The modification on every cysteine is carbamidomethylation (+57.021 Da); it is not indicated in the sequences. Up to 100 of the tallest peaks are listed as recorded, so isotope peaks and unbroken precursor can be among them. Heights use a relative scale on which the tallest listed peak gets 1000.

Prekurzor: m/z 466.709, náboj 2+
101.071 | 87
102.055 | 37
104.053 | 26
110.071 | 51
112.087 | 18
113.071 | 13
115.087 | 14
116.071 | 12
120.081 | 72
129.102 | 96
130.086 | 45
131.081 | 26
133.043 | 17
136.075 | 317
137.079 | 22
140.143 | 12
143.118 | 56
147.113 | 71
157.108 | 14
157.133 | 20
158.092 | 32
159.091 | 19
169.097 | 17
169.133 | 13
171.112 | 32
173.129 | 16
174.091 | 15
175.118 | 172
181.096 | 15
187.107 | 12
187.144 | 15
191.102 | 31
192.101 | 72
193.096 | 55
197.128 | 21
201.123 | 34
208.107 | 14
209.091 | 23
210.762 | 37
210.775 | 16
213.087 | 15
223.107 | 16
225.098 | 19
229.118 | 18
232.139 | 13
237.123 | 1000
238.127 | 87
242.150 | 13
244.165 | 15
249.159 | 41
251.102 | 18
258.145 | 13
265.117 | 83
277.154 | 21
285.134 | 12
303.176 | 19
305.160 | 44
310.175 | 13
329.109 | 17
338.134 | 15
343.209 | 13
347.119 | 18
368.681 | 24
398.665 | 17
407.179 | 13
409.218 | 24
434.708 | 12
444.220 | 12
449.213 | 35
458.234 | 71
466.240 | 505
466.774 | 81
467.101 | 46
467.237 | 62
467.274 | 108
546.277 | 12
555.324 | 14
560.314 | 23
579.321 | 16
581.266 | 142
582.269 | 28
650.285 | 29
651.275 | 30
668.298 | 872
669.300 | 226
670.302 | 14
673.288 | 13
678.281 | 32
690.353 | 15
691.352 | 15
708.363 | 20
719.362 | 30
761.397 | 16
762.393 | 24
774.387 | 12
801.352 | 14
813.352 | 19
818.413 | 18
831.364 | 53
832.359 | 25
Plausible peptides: {"TYSDGSFR": "confident, 99%"}
PTMs: none
Molecular formula: C40H57N11O15
Explained intensity: 57%
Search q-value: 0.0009
Observed mass: 931.403 Da
Residues whose order the peaks leave open: D4-G5, S6-F7
Ions assigned: 237.123 a2, 668.298 y6, 136.075 imm(Y), 669.300 y6 isotope, 175.118 y1, 581.266 y5, 238.127 a2 isotope, 265.117 b2, 120.081 imm(F), 831.364 y7, 305.160 y2-NH3, 449.213 y4-NH3, 158.092 y1-NH3, 651.275 y6-NH3, 650.285 y6-H2O, 582.269 y5 isotope, 409.218 y3, 137.079 imm(Y) isotope, 813.352 y7-H2O, 112.087 imm(R-NH3), 251.102 internal YS, 347.119 internal SDGS, 223.107 internal YS-CO, 157.108 y1-H2O, 670.302 y6 2nd isotope, 407.179 y7-H2O++

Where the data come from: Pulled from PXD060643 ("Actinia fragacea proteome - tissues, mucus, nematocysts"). The biological material was derived from Actinia fragacea. Recorded for this sample: material: nematocysts; extract: SDT buffer protein extract, trypsin digest. Digest: trypsin. The data come from Q Exactive HF.